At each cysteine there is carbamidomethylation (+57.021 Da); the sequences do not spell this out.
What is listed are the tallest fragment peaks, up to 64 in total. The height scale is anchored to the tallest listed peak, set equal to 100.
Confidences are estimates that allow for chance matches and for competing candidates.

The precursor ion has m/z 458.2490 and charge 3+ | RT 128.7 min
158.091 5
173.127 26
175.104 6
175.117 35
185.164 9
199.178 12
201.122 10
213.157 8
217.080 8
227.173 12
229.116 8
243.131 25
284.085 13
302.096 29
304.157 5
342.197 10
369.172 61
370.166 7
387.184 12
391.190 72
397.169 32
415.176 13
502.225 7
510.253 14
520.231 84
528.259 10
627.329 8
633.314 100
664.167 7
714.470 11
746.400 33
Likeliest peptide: EGDILVLLESER - tentative; else EGDILVLIESER - tentative
Peak labels (first sequence):
| m/z | ion |
|---|---|
| 158.091 | y1-NH3 |
| 175.117 | y1 |
| 185.164 | internal-LV-CO |
| 199.178 | internal-IL-CO |
| 201.122 | internal-DI-CO |
| 213.157 | internal-LV |
| 217.080 | internal-ES |
| 227.173 | internal-IL |
| 229.116 | internal-DI |
| 243.131 | internal-LE |
| 284.085 | b3-H2O |
| 302.096 | b3 |
| 304.157 | y2 |
| 342.197 | internal-DIL |
| 387.184 | a4 |
| 391.190 | y3 |
| 397.169 | b4-H2O |
| 415.176 | b4 |
| 502.225 | y4-H2O |
| 510.253 | b5-H2O |
| 520.231 | y4 |
| 528.259 | b5 |
| 627.329 | b6 |
| 633.314 | y5 |
| 746.400 | y6 |

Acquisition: The peptides come from proteins digested with trypsin. The peptide ions were fragmented by HCD; the mass spectrometer was Q Exactive.